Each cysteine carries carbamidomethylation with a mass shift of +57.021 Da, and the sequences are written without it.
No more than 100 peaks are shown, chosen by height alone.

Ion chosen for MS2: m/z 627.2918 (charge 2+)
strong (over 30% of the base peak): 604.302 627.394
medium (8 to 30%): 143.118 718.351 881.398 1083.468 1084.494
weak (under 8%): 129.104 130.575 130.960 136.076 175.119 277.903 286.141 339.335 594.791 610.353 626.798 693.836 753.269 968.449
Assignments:
| m/z | ion |
|---|---|
| 136.076 | Y immonium |
| 143.118 | a2 |
| 175.119 | y1 |
| 286.141 | b3 |
| 604.302 | y6 |
| 718.351 | y7 |
| 881.398 | y8 |
| 968.449 | y9 |
| 1083.468 | y10 |
Possible sequences:
1. GIDSYNPGTSSR | 0.99
Mods: none
Formula: C51H80N16O21
Error: +0.5 ppm
Intensity explained: 47%
Bonds covered: 6 of 11
Species: Trichoplusia ni
Observed mass: 1252.569 Da
Residues the ladder does not order: G1-I2, P7-S11

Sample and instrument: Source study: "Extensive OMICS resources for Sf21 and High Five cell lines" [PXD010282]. The study's record names Spodoptera frugiperda and Trichoplusia ni. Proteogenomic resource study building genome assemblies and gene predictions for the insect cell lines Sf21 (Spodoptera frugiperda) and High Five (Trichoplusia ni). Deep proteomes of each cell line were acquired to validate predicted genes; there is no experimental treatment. Sample details: strain: High Five; material: cells; extract: tryptic peptides, high pH reversed-phase prefractionated; method: MaxQuant Andromeda peak list, HCD FTMS. Proteolysis: trypsin. The software merged each recognised isotope cluster into one peak at charge 1.